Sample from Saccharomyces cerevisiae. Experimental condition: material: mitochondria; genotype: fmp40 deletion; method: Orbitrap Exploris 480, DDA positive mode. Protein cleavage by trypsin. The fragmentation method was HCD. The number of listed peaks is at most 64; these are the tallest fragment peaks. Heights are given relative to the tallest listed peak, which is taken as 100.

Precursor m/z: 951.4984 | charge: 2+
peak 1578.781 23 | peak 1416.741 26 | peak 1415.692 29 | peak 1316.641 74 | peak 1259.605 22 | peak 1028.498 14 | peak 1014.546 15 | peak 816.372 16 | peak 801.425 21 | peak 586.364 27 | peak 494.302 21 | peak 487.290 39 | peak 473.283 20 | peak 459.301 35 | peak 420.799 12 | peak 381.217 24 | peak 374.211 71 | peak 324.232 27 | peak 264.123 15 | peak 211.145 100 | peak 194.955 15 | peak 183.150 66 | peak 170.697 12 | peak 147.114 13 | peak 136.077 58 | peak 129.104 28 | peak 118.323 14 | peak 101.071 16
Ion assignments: 147.114 [y1]; 381.217 [y3]; 494.302 [y4]; 801.425 [y7]; 1014.546 [y10]; 1259.605 [y13]; 1316.641 [y14]; 1415.692 [y15]; 1578.781 [y16]; 211.145 [b2]; 324.232 [b3]; 487.290 [b4]; 586.364 [b5]; 129.104 [y1-H2O]; 183.150 [a2]; 459.301 [a4]; 374.211 [int(PIY)]; 473.283 [int(PIYV)]; 136.077 [Y immonium]
Assignment: LPIYVGGGMAAAGSYIAYK (prob. 0.99)
PTMs: none | Theoretical neutral mass: 1900.9757 Da | Error: +3.4 ppm | Intensity explained: 84% | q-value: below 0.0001 | Taxon: Saccharomyces cerevisiae | Observed mass: 1900.982 Da | Order not fixed by the main ion series: L1-P2, G7-M9, G13-Y15, A17-Y18